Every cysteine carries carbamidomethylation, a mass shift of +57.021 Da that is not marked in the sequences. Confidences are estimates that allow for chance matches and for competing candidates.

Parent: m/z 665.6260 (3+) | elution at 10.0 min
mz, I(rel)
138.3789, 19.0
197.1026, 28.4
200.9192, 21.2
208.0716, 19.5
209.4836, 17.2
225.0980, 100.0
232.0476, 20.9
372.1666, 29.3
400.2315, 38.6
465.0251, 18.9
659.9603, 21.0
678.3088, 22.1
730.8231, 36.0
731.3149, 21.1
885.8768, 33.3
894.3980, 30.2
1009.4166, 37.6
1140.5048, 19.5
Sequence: SHFYHEGKDSEYDQPR - high, 90%
Modified residues: none
Calculated monoisotopic mass: 1993.8555 Da
Error: +0.4 ppm
Cleavages seen: 7 of 15
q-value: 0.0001
Protein: Catalase core domain-containing protein (ASPBRDRAFT_208500, A0A1L9UDN4)
Residues: 448-463
Protein's organism: Aspergillus brasiliensis
Measured neutral mass: 1993.856 Da
Order not shown by the fragments: S1-H2, H5-K8, S10-E11, Y12-D13, Q14-R16
Explained peaks: 400.2315 (y3), 678.3088 (y5), 894.3980 (y7), 1009.4166 (y8), 730.8231 (y12++), 885.8768 (y14++), 225.0980 (b2), 372.1666 (b3), 197.1026 (a2), 659.9603 (prec-NH3+++)

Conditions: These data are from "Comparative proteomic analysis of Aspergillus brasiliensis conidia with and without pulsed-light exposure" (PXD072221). Sampled organism(s): Aspergillus brasiliensis CBS 101740. Recorded for this sample: strain: CBS 101740; material: conidia; treatment: untreated control; dose: 0 J/cm2. Peptides were generated by digestion with trypsin. Instrument for these spectra: Q Exactive HF.